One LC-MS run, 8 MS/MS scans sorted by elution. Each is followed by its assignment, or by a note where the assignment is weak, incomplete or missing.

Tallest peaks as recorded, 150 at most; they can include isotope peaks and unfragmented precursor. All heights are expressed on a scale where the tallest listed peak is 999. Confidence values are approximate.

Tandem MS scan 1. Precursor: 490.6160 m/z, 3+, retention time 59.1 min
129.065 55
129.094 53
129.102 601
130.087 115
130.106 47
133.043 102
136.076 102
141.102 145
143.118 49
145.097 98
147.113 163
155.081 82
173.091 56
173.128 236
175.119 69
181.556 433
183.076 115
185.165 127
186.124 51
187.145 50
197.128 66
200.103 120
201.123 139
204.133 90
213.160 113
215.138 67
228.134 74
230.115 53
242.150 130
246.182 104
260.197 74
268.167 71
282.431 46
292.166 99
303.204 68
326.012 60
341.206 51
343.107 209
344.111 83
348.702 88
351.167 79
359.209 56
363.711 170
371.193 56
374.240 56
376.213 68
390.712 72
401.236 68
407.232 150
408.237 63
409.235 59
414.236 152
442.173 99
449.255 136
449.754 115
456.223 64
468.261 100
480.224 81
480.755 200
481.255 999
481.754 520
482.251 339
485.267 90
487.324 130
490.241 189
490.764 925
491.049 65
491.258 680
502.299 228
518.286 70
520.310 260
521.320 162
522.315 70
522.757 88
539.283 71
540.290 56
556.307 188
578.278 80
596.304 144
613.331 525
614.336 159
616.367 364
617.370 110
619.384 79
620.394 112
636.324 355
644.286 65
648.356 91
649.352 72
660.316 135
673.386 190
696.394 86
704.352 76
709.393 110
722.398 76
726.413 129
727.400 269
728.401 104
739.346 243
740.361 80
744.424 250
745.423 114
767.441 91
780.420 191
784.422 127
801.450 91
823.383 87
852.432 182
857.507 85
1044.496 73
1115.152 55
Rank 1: [+57.0215]-KVEAQLQELQVK
Confidence: tentative
Other possibilities: K[+57.0215]VEAQLQELQVK (speculative)
The site of the modification is ambiguous.
Precursor neutral mass: 1468.826 Da
Peak identities (best match): 147.113 y1+, 246.182 y2+, 374.240 y3+, 487.324 y4+, 616.367 y5+, 744.424 y6+, 857.507 y7+, 186.124 b1+, 414.236 b3+, 485.267 b4+, 613.331 b5+, 726.413 b6+, 363.711 b6++, 129.102 y1-H2O+, 130.087 y1-NH3+, 727.400 y6-NH3+, 268.167 b2-NH3+, 596.304 b5-NH3+, 709.393 b6-NH3+, 371.193 internal-LQE, 130.106 y1-H2O+ iso1, 614.336 b5+ iso1, 617.370 y5+ iso1, 728.401 y6-NH3+ iso1, 745.423 y6+ iso1

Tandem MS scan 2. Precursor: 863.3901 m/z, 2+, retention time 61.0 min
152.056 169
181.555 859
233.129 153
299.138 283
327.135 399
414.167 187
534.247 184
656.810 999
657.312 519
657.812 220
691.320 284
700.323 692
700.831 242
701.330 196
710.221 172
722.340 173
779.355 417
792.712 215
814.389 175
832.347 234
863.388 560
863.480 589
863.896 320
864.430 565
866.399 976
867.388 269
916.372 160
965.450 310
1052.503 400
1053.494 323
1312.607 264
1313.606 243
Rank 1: YYSPYSVSGSGSTAGSR
Confidence: good
Other possibilities: none
Modifications: none | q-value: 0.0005 | Precursor neutral mass: 1724.766 Da | Cleavage: one end was not made by the enzyme
Peak identities: 722.340 y8+, 779.355 y9+, 866.399 y10+, 965.450 y11+, 1052.503 y12+, 1312.607 y14+, 656.810 y14++, 700.323 y15++, 327.135 b2+, 414.167 b3+, 691.320 y15-H2O++, 299.138 a2+, 863.388 parent++, 657.312 y14++ iso1, 657.812 y14++ iso2, 700.831 y15++ iso1, 701.330 y15++ iso2, 863.896 parent++ iso1, 1313.606 y14+ iso1

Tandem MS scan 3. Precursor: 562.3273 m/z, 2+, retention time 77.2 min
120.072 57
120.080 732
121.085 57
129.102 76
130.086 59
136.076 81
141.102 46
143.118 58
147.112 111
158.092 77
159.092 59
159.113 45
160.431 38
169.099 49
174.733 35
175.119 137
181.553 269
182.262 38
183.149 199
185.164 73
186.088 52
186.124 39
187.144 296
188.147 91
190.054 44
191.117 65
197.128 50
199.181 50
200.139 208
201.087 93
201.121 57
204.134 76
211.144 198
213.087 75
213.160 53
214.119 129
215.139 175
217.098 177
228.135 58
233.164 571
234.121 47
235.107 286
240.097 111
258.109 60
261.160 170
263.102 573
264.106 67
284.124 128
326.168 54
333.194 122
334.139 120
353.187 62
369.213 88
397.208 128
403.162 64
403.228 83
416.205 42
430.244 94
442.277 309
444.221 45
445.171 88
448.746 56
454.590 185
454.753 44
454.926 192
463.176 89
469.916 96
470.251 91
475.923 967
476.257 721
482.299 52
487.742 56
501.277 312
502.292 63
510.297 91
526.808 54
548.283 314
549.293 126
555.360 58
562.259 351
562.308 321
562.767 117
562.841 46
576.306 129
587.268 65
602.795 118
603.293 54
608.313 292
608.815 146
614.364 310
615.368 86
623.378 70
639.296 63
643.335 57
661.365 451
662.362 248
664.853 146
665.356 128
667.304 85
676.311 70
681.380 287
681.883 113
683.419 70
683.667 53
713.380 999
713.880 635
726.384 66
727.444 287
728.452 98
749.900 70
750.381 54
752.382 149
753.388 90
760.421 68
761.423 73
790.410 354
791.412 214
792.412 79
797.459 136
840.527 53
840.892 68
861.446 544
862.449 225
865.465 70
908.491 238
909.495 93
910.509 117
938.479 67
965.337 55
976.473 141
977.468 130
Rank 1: APDILIATPGR
Confidence: good
Other possibilities: none
Modifications: none | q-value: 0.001 | Precursor neutral mass: 1122.640 Da | Cleavage: one end was not made by the enzyme
Peak identities: 175.119 y1+, 430.244 y4+, 501.277 y5+, 614.364 y6+, 727.444 y7+, 840.527 y8+, 526.808 y10++, 169.099 b2+, 284.124 b3+, 397.208 b4+, 510.297 b5+, 623.378 b6+, 158.092 y1-NH3+, 141.102 a2+, 369.213 a4+, 482.299 a5+, 615.368 y6+ iso1, 728.452 y7+ iso1

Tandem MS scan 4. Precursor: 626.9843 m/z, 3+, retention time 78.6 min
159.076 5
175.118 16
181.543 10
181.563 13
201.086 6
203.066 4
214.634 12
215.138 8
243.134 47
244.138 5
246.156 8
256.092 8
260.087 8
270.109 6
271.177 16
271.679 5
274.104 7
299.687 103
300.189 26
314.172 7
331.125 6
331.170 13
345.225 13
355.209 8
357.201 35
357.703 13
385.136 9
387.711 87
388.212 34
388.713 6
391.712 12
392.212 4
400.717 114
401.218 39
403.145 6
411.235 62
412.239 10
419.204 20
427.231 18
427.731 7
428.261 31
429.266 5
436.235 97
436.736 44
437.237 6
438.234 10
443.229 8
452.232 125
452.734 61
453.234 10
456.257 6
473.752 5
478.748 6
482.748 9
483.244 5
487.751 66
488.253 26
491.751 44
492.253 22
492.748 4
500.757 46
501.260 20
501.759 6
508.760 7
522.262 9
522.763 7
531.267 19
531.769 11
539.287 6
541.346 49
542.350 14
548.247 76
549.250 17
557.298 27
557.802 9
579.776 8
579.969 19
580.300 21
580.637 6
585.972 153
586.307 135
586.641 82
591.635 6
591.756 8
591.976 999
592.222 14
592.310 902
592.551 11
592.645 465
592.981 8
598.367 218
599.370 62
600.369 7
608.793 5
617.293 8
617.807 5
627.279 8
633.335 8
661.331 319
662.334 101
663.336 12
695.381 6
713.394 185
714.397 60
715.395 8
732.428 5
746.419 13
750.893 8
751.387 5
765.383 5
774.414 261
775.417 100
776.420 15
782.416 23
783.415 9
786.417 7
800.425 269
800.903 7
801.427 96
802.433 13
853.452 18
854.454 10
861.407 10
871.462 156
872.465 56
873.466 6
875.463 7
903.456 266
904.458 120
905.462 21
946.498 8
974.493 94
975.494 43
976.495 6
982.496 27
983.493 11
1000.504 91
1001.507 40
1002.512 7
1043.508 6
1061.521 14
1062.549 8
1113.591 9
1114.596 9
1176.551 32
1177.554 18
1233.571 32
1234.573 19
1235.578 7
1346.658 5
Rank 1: none found
Precursor neutral mass: 1877.931 Da

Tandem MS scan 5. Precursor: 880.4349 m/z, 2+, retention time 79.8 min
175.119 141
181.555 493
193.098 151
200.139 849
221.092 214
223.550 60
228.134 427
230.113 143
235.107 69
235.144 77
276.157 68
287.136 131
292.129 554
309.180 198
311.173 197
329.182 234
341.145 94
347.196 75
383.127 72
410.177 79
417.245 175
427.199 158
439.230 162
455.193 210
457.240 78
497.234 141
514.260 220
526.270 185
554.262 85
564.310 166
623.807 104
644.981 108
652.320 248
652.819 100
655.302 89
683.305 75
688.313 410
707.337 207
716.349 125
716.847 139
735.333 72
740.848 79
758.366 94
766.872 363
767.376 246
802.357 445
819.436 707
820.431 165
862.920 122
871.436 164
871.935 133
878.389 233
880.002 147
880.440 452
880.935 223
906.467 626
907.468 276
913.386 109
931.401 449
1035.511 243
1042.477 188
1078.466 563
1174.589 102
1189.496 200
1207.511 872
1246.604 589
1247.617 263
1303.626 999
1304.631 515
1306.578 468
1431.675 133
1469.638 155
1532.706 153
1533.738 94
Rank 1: [+57.0215]-GITQGPNESPSAFLER
Confidence: tentative
Other possibilities: none
Precursor neutral mass: 1758.855 Da
Peak identities: 175.119 y1+, 417.245 y3+, 564.310 y4+, 819.436 y7+, 906.467 y8+, 1035.511 y9+, 1246.604 y11+, 623.807 y11++, 1303.626 y12+, 652.320 y12++, 1431.675 y13+, 716.349 y13++, 766.872 y14++, 228.134 b2+, 329.182 b3+, 457.240 b4+, 514.260 b5+, 287.136 y2-NH3+, 311.173 b3-H2O+, 439.230 b4-H2O+, 497.234 b5-NH3+, 200.139 a2+, 871.436 parent-H2O++, 230.113 internal-TQ, 341.145 internal-PNE, 652.819 y12++ iso1, 716.847 y13++ iso1, 767.376 y14++ iso1, 871.935 parent-H2O++ iso1, 907.468 y8+ iso1, 1247.617 y11+ iso1, 1304.631 y12+ iso1

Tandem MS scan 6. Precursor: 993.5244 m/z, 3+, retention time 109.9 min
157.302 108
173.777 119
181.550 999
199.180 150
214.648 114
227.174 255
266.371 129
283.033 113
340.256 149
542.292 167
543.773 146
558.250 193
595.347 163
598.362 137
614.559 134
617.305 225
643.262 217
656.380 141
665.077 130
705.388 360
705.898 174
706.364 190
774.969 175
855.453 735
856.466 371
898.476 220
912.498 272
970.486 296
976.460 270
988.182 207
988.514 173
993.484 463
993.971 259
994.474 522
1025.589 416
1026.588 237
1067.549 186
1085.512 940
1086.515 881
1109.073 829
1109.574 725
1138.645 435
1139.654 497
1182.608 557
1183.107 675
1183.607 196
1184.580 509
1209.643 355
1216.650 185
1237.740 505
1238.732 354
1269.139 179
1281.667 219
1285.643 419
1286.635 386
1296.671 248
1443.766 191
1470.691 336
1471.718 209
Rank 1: IILEEGKEILVGDVGQTVDDPYTTFVK
Confidence: firm
Other possibilities: none
Modifications: none | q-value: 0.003 | Precursor neutral mass: 2977.551 Da | Cleavage: one end was not made by the enzyme
Peak identities: 595.347 y5+, 855.453 y7+, 970.486 y8+, 1085.512 y9+, 1184.580 y10+, 1285.643 y11+, 1470.691 y13+, 227.174 b2+, 340.256 b3+, 912.498 b8+, 1025.589 b9+, 1237.740 b11+, 705.388 b13++, 1182.608 y22-NH3++, 199.180 a2+, 1026.588 b9+ iso1, 1086.515 y9+ iso1, 1183.107 y22-NH3++ iso1, 1183.607 y22-NH3++ iso2, 1286.635 y11+ iso1

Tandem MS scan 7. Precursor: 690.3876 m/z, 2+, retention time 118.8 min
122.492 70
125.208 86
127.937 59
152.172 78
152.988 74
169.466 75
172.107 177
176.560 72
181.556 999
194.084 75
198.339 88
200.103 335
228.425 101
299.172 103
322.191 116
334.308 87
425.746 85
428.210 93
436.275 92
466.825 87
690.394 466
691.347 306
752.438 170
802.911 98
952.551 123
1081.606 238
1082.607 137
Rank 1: [+57.0215]-AAVESLGFILFR
Confidence: tentative
Other possibilities: none
Precursor neutral mass: 1378.761 Da
Peak identities: 322.191 y2+, 752.438 y6+, 952.551 y8+, 1081.606 y9+, 200.103 b2+, 299.172 b3+, 428.210 b4+, 172.107 a2+, 1082.607 y9+ iso1

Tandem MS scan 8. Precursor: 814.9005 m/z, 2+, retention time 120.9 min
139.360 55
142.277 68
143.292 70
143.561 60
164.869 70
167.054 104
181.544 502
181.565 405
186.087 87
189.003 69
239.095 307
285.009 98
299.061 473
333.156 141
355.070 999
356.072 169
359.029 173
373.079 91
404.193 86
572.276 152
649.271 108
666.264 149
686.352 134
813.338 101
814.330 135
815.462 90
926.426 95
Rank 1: NAFASVILFGTNNSSS
Confidence: good
Other possibilities: none
Modifications: none | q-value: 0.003 | Precursor neutral mass: 1627.786 Da | Cleavage: one end was not made by the enzyme
Peak identities: 666.264 y7+, 926.426 y9+, 186.087 b2+, 333.156 b3+, 404.193 b4+, 572.276 b6-H2O+, 686.352 b7-NH3+

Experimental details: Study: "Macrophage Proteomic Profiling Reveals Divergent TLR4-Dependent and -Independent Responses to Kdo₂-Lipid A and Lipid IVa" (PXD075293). Source organism: Mus musculus. Sample conditions: strain: immortalized bone-marrow-derived macrophages (iBMDM); material: cells; genotype: wild type; treatment: Pam3CSK4 priming then transfected Kdo2-lipid A (double stimulation); time: 6 h priming then 24 h transfection. The protein sample was treated with trypsin for digestion. MS/MS on LTQ Orbitrap Elite, fragmentation by HCD.